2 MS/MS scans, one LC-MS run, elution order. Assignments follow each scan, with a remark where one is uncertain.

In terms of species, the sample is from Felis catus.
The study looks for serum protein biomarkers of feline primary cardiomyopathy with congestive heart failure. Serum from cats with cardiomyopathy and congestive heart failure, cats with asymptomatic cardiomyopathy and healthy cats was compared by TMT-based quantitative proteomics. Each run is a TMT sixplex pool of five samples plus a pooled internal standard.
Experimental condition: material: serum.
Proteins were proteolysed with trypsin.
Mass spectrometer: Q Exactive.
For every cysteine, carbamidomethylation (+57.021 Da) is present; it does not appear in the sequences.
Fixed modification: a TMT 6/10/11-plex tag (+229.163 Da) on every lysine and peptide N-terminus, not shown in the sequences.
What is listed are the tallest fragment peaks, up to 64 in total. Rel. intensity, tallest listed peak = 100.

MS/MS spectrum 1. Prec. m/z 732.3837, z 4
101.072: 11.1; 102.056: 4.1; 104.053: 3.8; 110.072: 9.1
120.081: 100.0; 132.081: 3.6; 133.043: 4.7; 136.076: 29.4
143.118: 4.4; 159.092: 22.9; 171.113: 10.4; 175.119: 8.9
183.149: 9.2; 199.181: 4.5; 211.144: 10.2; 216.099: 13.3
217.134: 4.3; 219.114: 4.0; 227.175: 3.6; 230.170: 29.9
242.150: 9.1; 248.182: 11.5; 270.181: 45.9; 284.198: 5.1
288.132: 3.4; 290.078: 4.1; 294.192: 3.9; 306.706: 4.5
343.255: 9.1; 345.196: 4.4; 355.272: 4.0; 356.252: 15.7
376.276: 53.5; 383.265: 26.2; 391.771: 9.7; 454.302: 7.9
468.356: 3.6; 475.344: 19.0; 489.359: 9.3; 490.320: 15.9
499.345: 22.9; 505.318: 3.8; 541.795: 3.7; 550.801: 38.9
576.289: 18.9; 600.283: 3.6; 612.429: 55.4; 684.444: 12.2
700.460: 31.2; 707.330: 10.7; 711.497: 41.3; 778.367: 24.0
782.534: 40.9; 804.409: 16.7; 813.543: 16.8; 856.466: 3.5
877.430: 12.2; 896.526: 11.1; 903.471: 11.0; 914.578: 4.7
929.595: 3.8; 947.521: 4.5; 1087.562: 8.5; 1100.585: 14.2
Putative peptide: no peptide assigned

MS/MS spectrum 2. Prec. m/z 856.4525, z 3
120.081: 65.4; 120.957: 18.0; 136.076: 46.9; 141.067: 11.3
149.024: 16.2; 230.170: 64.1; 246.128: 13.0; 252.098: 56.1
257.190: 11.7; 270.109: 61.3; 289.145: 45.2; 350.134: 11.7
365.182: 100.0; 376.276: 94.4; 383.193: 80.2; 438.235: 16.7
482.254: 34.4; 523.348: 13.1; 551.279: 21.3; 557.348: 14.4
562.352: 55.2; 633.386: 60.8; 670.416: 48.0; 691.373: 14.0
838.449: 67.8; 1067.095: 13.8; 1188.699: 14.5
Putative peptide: no peptide assigned